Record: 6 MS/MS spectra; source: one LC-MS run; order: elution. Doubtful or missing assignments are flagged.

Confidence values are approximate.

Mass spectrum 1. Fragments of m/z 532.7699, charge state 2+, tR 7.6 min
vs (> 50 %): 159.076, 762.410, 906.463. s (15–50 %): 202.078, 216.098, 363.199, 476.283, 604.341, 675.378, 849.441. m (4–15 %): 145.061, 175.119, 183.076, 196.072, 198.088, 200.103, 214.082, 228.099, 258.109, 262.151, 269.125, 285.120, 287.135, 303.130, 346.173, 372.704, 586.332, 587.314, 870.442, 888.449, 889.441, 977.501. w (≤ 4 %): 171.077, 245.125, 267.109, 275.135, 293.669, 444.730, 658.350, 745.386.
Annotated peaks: int. GS (145.06), b2+ (159.08), y1+ (175.12), b3-H2O+ (198.09), int. AQ (200.10), b3+ (216.10), y2-NH3+ (245.13), y2+ (262.15), int. SAQ-H2O (269.13), a4+ (275.14), b4-H2O+ (285.12), int. SAQ (287.14), y5-H2O++ (293.67), b4+ (303.13), y3-NH3+ (346.17), y3+ (363.20), y7-H2O++ (372.70), y9-H2O++ (444.73), y4+ (476.28), y5-H2O+ (586.33), y5-NH3+ (587.31), y5+ (604.34), y6-NH3+ (658.35), y6+ (675.38), y7-NH3+ (745.39), y7+ (762.41), y8+ (849.44), y9-H2O+ (888.45), y9-NH3+ (889.44), y9+ (906.46), y10+ (977.50)
Best hit: SAGSSAQLTSR
Chance of being right: 99%
Order not fixed by the main ion series: none

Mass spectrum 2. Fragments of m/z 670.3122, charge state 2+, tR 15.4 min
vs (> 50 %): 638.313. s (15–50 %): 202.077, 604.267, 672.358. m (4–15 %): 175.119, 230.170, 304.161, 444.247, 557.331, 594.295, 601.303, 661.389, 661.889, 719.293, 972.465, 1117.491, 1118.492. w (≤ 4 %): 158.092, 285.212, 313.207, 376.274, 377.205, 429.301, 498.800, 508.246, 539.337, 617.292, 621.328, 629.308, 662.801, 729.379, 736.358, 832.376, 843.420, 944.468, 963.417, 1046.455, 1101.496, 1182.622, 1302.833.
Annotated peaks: y1-NH3+ (158.09), y1+ (175.12), tag ion (230.17), y2+ (304.16), b1+ (377.21), b2-CH4SO+ (444.25), b2+ (508.25), b3-CH4SO+ (557.33), y5+ (604.27), b3+ (621.33), parent-CH4SO++ (638.31), b4-CH4SO+ (672.36), y6+ (719.29), b5-CH4SO+ (729.38), b4+ (736.36), y7+ (832.38), b6-CH4SO+ (843.42), y8+ (963.42), b7-CH4SO+ (972.47)
Best hit: (+229.16)-M(+15.99)MIN(+0.98)GNEER
Chance of being right: 99%
Order not fixed by the main ion series: G5-E7

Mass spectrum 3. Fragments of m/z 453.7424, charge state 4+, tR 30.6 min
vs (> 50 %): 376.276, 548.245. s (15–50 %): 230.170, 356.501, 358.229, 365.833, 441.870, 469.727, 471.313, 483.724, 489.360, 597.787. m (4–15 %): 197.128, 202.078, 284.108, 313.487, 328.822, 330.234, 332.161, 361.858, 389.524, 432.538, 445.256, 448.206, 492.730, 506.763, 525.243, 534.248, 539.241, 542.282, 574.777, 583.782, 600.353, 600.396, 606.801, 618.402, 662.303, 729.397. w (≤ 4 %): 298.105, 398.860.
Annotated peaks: none
Best hit: no reliable match

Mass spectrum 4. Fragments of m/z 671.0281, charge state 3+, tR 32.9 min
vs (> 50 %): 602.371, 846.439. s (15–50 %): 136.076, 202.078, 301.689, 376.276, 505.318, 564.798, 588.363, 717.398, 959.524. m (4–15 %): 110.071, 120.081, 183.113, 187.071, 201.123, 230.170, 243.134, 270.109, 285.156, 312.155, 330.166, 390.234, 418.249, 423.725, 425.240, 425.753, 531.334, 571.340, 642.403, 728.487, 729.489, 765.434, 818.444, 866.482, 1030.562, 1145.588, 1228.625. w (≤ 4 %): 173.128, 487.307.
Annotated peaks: none
Best hit: no confident match

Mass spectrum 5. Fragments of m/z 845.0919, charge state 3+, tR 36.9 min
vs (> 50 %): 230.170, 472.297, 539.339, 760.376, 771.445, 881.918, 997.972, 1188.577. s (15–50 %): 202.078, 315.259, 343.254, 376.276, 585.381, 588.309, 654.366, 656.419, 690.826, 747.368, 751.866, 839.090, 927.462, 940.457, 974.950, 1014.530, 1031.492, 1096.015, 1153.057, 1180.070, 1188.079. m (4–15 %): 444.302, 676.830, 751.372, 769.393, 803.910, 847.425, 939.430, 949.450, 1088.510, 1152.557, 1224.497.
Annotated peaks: tag ion (230.17), a1+ (315.26), b1+ (343.25), y1+ (376.28), a2+ (444.30), b2+ (472.30), y2+ (539.34), b3+ (585.38), y3+ (654.37), b4+ (656.42), y11-NH3++ (751.87), y11++ (760.38), y4+ (769.39), b5+ (771.45), parent-H2O+++ (839.09), y14++ (881.92), y6+ (927.46), y15++ (939.43), y16++ (974.95), b8+ (1014.53), y17++ (1031.49), y18++ (1096.02)
Best hit: (+229.16)-LEIADGADQSELLSADDYK(+229.16), carrying a sodium ion in place of a proton (+21.982 Da) at an undetermined site
Chance of being right: 90%
Protein match: Glycine cleavage system H protein (gcvH, A0A411DSQ6)
Position in protein: 103-121

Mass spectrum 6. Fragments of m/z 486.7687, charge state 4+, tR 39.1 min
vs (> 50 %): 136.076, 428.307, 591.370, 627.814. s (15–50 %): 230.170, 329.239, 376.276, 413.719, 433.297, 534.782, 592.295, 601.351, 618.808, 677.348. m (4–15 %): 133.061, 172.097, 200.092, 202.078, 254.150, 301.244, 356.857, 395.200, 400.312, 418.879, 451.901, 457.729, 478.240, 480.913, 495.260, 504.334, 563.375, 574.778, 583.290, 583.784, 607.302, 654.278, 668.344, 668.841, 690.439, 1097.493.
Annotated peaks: imm Y (136.08), tag ion (230.17), a1+ (301.24), b1+ (329.24), y1+ (376.28), a2+ (400.31), b2+ (428.31), y2+ (433.30), y7++ (478.24), y3+ (504.33), y8++ (534.78), a3+ (563.38), y9-H2O++ (583.29), y9-NH3++ (583.78), b3+ (591.37), y9++ (592.30), y4-NH3+ (601.35), y10-H2O++ (618.81), y10++ (627.81), y11-H2O++ (668.34), y11-NH3++ (668.84), y11++ (677.35), b4+ (690.44)
Best hit: (+229.16)-VVYVADLEGLNAGK(+229.16) plus a calcium ion in place of two protons (+37.947 Da), site not determined
Chance of being right: 90%

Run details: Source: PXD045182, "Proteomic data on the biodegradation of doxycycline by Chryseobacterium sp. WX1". Material from Chryseobacterium sp. P567 was analysed. The sample: strain: WX1; material: cells; time: 24 h; medium: doxycycline degradation medium. Proteolytic enzyme: trypsin. MS/MS on Orbitrap Exploris 480, fragmentation by HCD.